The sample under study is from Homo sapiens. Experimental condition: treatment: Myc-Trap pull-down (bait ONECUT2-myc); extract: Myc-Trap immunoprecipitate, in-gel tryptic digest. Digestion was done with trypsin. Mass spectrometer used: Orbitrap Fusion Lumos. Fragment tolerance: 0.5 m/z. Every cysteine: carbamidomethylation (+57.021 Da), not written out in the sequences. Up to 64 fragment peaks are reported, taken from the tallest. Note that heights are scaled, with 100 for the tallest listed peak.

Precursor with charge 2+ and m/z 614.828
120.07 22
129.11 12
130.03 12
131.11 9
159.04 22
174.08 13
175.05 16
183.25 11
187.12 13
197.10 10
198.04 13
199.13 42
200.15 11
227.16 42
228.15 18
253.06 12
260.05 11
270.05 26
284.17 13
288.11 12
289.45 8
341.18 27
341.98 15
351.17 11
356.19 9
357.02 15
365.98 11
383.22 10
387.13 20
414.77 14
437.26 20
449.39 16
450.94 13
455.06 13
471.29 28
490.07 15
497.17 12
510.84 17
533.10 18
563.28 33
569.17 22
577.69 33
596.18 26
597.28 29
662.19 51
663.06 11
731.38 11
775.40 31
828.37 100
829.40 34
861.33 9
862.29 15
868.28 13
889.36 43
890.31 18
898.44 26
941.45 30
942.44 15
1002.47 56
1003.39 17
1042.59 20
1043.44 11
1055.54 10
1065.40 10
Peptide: WTLPLQWER (99%)
Mods: none
Chemical formula: C59H85N15O14
Explained intensity: 27%
Cleavages seen: 6 of 8
Source protein: Sentrin-specific protease 7 (SENP7, Q9BQF6)
Species: Homo sapiens
Observed mass: 1227.641 Da
Residues the ladder does not order: L5-Q6, W7-E8
Marked peaks:
120.07 22 n/a
129.11 12 n/a
130.03 12 n/a
131.11 9 n/a
159.04 22 n/a
174.08 13 n/a
175.05 16 y1
183.25 11 n/a
187.12 13 n/a
197.10 10 n/a
198.04 13 n/a
199.13 42 n/a
200.15 11 n/a
227.16 42 n/a
228.15 18 n/a
253.06 12 n/a
260.05 11 a2
270.05 26 b2-H2O
284.17 13 n/a
288.11 12 b2
289.45 8 n/a
341.18 27 n/a
341.98 15 n/a
351.17 11 n/a
356.19 9 n/a
357.02 15 n/a
365.98 11 n/a
383.22 10 b3-H2O
387.13 20 n/a
414.77 14 y6++
437.26 20 n/a
449.39 16 n/a
450.94 13 n/a
455.06 13 n/a
471.29 28 y7++
490.07 15 y3
497.17 12 n/a
510.84 17 n/a
533.10 18 n/a
563.28 33 n/a
569.17 22 n/a
577.69 33 n/a
596.18 26 n/a
597.28 29 n/a
662.19 51 n/a
663.06 11 n/a
731.38 11 y5
775.40 31 n/a
828.37 100 y6
829.40 34 y6 isotope
861.33 9 n/a
862.29 15 n/a
868.28 13 n/a
889.36 43 n/a
890.31 18 n/a
898.44 26 n/a
941.45 30 y7
942.44 15 y7 isotope
1002.47 56 n/a
1003.39 17 n/a
1042.59 20 y8
1043.44 11 y8 isotope
1055.54 10 n/a
1065.40 10 n/a